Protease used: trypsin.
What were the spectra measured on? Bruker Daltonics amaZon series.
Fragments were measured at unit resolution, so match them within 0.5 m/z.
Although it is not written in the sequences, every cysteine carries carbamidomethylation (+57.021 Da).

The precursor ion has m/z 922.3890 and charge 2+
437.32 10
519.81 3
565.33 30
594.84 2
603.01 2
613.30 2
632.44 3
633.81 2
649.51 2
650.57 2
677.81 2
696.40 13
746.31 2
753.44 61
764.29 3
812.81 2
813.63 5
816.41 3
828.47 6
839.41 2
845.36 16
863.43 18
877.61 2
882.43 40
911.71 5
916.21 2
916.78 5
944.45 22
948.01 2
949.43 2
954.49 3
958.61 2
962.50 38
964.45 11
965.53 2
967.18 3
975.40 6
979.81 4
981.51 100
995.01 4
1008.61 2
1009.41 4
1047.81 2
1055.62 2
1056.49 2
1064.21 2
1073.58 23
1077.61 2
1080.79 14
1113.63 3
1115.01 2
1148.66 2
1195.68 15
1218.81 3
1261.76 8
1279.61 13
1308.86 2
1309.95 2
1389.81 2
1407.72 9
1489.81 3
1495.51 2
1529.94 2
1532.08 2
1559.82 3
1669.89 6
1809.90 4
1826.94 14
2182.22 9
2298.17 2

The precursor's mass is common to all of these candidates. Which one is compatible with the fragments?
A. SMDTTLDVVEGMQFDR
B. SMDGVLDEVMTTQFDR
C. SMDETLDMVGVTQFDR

Candidate A.

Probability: 99%
Labelled peaks: y(3)+ 437.32 | y(4)+ 565.33 | y(5)+ 696.40 | y(6)+ 753.44 | y(7)+ 882.43 | y(8)+ 981.51 | y(9)+ 1080.79 | y(10)+ 1195.68 | y(14)++ 813.63 | b(6)+ 649.51 | b(7)+ 764.29 | b(8)+ 863.43 | b(9)+ 962.50 | b(11)+ 1148.66 | b(12)+ 1279.61 | b(13)+ 1407.72 | b(15)+ 1669.89 | y(8)-NH3+ 964.45 | b(7)-H2O+ 746.31 | b(8)-H2O+ 845.36 | b(9)-H2O+ 944.45 | b(10)-H2O+ 1073.58 | b(12)-H2O+ 1261.76 | y(8)-NH3+ isotope 965.53